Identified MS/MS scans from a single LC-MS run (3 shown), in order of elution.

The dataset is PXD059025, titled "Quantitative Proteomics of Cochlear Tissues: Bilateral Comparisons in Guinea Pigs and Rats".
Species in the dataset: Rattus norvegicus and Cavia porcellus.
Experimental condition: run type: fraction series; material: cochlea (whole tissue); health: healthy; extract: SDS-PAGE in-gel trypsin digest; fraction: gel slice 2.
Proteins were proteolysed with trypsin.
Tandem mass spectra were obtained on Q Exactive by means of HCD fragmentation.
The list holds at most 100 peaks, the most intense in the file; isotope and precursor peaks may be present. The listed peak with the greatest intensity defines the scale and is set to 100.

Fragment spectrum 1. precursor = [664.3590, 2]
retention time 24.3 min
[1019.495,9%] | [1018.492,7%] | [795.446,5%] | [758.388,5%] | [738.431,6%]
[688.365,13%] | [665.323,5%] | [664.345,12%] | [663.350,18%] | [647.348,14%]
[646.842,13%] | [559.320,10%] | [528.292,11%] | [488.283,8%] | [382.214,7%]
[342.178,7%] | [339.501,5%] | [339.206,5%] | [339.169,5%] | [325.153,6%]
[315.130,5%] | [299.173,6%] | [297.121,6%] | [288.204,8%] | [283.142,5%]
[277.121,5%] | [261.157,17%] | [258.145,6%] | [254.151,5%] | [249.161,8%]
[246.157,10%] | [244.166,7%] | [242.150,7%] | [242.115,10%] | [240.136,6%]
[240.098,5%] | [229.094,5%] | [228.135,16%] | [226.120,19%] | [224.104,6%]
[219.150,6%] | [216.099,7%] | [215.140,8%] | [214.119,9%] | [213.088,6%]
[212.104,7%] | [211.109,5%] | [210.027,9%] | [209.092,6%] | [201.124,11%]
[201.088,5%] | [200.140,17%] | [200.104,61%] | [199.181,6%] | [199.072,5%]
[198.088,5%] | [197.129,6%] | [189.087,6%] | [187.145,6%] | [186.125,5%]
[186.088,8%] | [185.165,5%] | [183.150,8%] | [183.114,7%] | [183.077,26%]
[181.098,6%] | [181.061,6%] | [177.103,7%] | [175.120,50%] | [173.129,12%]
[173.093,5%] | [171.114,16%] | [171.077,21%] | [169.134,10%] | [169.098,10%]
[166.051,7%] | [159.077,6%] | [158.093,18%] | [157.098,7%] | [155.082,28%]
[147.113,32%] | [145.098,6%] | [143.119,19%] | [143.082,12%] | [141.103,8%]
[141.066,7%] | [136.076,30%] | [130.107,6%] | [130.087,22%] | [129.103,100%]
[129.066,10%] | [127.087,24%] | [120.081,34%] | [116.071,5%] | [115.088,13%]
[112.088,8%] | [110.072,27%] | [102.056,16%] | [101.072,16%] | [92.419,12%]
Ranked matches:
#1 AQVNNLEANINK | firm, 99%
Chemical formula: C55H94N18O20 | Theoretical neutral mass: 1326.6892 Da | Precursor neutral mass: 1326.703 Da
Annotated peaks: 129.103 y1-H2O | 200.104 b2 | 147.113 y1 | 183.077 b2-NH3 | 130.087 y1-NH3 | 261.157 y2 | 101.072 Imm-Q | 102.056 Imm-E | 688.365 y6 | 559.320 y5 | 488.283 y4 | 299.173 b3 | 130.107 y1-H2O M+1

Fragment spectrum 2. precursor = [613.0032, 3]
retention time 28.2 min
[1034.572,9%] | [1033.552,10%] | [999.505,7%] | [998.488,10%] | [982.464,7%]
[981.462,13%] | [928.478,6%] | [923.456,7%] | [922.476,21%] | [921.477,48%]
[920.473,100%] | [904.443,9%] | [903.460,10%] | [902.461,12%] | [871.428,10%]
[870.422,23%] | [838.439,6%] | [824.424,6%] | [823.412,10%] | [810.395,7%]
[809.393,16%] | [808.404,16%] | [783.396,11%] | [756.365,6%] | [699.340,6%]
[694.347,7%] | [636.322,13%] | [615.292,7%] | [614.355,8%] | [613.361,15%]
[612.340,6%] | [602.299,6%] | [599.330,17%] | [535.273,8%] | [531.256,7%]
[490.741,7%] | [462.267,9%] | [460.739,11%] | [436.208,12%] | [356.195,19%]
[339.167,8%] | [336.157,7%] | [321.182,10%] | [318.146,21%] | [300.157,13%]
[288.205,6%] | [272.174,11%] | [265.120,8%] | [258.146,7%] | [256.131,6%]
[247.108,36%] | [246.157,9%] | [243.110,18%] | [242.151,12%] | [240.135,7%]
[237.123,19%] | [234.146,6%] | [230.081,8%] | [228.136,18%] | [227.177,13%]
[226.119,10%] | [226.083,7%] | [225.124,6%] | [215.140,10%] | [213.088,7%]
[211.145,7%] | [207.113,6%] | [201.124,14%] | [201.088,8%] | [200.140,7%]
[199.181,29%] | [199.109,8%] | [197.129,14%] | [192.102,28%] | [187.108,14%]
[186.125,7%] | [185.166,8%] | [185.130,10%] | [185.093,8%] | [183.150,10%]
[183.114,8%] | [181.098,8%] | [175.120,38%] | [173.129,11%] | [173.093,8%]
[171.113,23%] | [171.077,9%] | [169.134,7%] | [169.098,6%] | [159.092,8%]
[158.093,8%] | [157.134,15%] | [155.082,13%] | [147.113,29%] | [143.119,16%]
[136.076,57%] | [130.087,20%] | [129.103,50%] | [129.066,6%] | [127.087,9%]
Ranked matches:
#1 YTAILNQIPSHHSSIR | firm, 99%
Chemical formula: C81H129N25O24 | Theoretical neutral mass: 1835.9642 Da | Precursor neutral mass: 1835.988 Da
Annotated peaks: 920.473 y8 | 136.076 Imm-Y | 921.477 y8 M+1 | 175.120 y1 | 247.108 b2-H2O | 318.146 b3-H2O | 922.476 y8 M+2 | 237.123 a2 | 356.195 LNQ internal | 599.330 y5 | 902.461 y8-H2O | 460.739 y8²⁺ | 903.460 y8-H2O M+1 | 823.412 y7 | 1033.552 y9 | 462.267 y4 | 158.093 y1-NH3 | 265.120 b2 | 336.157 b3 | 288.205 y2

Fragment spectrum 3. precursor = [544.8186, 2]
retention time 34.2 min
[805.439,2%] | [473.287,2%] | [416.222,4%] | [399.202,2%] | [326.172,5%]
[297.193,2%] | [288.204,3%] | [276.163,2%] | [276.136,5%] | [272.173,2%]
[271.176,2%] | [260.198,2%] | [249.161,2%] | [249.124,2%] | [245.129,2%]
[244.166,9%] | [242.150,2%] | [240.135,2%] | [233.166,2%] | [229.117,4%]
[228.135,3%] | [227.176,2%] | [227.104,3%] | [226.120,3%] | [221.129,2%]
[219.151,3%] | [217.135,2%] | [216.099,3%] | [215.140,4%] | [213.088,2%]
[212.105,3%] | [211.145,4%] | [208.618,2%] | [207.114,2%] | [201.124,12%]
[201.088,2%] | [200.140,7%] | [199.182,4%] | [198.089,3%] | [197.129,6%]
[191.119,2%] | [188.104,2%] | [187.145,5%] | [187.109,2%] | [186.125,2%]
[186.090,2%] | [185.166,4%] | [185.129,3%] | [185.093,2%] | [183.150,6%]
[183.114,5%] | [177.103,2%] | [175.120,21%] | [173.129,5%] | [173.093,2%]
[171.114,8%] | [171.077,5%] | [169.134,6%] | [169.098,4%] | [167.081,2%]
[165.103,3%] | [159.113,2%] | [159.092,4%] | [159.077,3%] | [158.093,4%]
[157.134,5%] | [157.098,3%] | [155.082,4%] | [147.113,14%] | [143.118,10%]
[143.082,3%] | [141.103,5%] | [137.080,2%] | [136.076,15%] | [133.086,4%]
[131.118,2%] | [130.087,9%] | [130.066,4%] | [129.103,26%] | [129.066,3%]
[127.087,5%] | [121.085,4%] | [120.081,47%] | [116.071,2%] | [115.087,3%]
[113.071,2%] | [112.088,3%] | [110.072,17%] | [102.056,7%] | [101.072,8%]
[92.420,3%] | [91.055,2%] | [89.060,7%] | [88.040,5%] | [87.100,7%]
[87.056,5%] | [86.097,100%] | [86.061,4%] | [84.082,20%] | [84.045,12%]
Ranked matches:
#1 LGLANFNAIR | good, 95%
Chemical formula: C49H81N15O13 | Theoretical neutral mass: 1087.6138 Da | Precursor neutral mass: 1087.623 Da
Annotated peaks: 86.097 Imm-L/I | 120.081 Imm-F | 175.120 y1 | 143.118 a2 | 171.114 b2 | 87.100 Imm-L/I M+1 | 87.056 Imm-N | 158.093 y1-NH3 | 121.085 Imm-F M+1 | 288.204 y2 | 112.088 Imm-R-NH3 | 242.150 GLA internal | 805.439 y7 | 271.176 y2-NH3 | 473.287 y4